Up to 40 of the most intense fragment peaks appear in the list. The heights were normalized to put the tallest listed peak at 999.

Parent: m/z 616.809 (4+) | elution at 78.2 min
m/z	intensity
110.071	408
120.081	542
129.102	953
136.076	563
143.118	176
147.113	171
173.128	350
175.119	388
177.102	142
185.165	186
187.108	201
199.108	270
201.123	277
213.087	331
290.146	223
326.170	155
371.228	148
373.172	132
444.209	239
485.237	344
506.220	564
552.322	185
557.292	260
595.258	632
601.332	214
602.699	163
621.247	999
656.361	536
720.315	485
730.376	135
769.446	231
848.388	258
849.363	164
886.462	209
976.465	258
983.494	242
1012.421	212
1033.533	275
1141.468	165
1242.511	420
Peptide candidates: {"VLKEDALPDLKTEYEVDSEDR": "99%"}
Calculated monoisotopic mass: 2463.2017 Da | Bond coverage: 11 of 20 | Taxon: Bos taurus | Precursor neutral mass: 2463.207 Da | Residues the ladder does not order: V1-A6, P8-K11, S18-E19
Annotation: Imm-Y (136.076) | y1 (175.119) | a2 (185.165) | PD internal (213.087) | y2 (290.146) | LPD internal (326.170) | LKE internal (371.228) | KED internal (373.172) | KEDA internal (444.209) | y4 (506.220) | y5 (621.247) | b6 (656.361) | y6 (720.315) | b7 (769.446) | y14^2 (848.388) | y7 (849.363) | y8 (1012.421) | y9 (1141.468) | y10 (1242.511)
Likely co-fragmented peptide: TVFGVEPDLTR, 2+, precursor 617.33. Ions: b2 (201.123) | y5 (601.332) | b7 (730.376) | y8 (886.462) | y9 (1033.533)

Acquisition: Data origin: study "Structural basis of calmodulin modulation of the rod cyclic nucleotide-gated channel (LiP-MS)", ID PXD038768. Sample from Bos taurus. enzyme=trypsin. Acquisition details: instrument Orbitrap Exploris 480, fragmentation HCD.